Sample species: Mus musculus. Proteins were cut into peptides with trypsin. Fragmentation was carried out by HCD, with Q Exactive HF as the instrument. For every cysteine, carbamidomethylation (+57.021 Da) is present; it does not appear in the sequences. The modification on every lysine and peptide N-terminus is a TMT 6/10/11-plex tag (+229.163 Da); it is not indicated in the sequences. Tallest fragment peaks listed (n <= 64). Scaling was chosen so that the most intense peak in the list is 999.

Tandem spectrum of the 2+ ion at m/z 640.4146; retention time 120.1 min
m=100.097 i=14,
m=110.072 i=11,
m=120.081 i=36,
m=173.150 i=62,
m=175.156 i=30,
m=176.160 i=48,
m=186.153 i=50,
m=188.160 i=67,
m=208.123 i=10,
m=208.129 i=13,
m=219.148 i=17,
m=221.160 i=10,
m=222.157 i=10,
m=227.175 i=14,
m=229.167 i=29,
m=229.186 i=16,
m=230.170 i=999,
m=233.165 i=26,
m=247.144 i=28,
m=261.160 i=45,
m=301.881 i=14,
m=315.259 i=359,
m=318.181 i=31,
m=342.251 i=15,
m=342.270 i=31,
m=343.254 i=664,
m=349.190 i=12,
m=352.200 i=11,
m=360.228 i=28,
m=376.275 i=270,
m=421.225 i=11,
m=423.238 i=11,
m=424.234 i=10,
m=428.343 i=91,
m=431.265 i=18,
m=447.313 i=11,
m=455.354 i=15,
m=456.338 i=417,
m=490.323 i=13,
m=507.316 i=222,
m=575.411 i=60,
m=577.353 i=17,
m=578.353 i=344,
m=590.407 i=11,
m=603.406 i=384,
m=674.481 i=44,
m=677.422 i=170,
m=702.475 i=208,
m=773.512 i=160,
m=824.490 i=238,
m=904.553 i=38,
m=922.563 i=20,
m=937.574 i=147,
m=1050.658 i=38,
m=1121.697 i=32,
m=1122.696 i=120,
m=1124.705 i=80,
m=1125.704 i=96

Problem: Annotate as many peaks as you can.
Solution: 376.275 -> y1 +K; 507.316 -> y2 +M; 578.353 -> y3 +A; 677.422 -> y4 +V; 824.490 -> y5 +F; 937.574 -> y6 +I; 343.254 -> b1 +L; 456.338 -> b2 +I; 603.406 -> b3 +F; 702.475 -> b4 +V; 773.512 -> b5 +A; 904.553 -> b6 +M; 315.259 -> a1; 428.343 -> a2; 575.411 -> a3; 674.481 -> a4; 219.148 -> int FV-CO; 233.165 -> int IF-CO; 247.144 -> int FV; 261.160 -> int IF; 318.181 -> int FVA; 360.228 -> int IFV; 431.265 -> int IFVA; 120.081 -> immonium F; 230.170 -> cleaved tag

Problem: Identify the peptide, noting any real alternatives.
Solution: LIFVAMK - 0.99

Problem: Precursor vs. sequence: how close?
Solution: Against the calculated m/z of 640.4142, the error is +0.5 ppm.